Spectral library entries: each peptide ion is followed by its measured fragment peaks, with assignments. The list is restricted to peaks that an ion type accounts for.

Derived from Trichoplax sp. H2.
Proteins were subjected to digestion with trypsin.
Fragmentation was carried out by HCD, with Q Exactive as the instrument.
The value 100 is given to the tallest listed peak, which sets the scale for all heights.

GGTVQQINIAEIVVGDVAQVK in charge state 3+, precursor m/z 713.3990
147.112:7 <y1>
171.149:7 <internal VV-CO>
185.165:4 <internal IV-CO>
198.087:9 <b3-H2O>
199.144:3 <internal VV>
200.140:3 <internal VQ-CO>
201.087:14 <internal AE>
213.159:7 <internal IV>
215.140:3 <internal EI-CO>
228.135:13 <internal VQ>
243.134:4 <internal EI>
246.181:10 <y2>
272.124:11 <internal VGD>
287.172:4 <a4>
297.155:11 <b4-H2O>
299.171:11 <internal NIA>
314.171:4 <internal IAE>
315.168:8 <b4>
343.161:8 <internal GDVA>
356.229:7 <y3-H2O>
357.213:11 <y3-NH3>
371.193:3 <internal VVGD>
374.239:11 <y3>
428.215:10 <internal NIAE>
443.225:3 <b5>
445.277:19 <y4>
544.347:27 <y5>
553.269:4 <b6-H2O>
659.372:16 <y6>
666.353:8 <b7-H2O>
684.370:12 <b7>
716.394:100 <y7>
780.396:3 <b8-H2O>
798.416:9 <b8>
815.462:69 <y8>
893.480:3 <b9-H2O>
894.484:3 <b9-H2O 13C>
911.495:9 <b9>
914.533:31 <y9>
964.531:3 <b10-H2O>
982.534:11 <b10>
1027.617:4 <y10>
1093.562:9 <b11-H2O>
1094.556:11 <b11-NH3>
1111.574:43 <b11>
1156.664:8 <y11>
1207.643:3 <b12-NH3>
1224.658:8 <b12>
Certainty: 99%